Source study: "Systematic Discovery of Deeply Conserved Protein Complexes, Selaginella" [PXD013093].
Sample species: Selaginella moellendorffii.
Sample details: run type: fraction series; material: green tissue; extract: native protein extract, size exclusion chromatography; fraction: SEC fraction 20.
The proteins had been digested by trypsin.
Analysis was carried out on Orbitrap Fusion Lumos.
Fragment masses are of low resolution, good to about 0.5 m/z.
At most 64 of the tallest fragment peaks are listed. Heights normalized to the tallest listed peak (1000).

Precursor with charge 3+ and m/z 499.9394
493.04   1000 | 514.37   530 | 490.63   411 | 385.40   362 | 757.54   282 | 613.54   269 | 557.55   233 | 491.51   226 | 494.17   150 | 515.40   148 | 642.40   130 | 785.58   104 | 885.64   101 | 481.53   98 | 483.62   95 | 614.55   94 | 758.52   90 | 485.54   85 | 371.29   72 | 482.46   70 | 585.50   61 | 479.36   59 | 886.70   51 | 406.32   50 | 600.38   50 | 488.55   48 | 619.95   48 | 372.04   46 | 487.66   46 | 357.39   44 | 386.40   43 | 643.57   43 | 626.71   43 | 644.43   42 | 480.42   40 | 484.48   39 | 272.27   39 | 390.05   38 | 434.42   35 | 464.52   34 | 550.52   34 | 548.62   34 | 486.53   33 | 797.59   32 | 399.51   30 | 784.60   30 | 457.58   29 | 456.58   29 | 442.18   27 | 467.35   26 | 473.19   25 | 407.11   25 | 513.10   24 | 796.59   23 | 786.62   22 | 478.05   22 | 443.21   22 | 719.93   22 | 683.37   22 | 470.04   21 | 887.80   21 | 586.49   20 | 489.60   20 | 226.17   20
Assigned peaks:
272.27,y2
385.40,y3
386.40,y3 13C
399.51,b3
493.04,y9++
514.37,b4
515.40,b4 13C
550.52,y10++
557.55,b10++
585.50,b5
586.49,b5 13C
613.54,y5
614.55,y5 13C
642.40,b6
643.57,b6 13C
757.54,b7
758.52,b7 13C
885.64,b8
886.70,b8 13C
Leading candidate: RLEDAGDKIDLPR (prob. 0.99)
Elemental formula: C63H108N20O22 | Monoisotopic mass: 1496.7947 Da | Precursor error: +1.1 ppm | Source protein: Plastid lipid-associated protein/fibrillin conserved domain-containing protein (SELMODRAFT_150245, D8RV95) | Neutral mass: 1496.796 Da | Residues the ladder does not order: R1-E3, I9-D10, P12-R13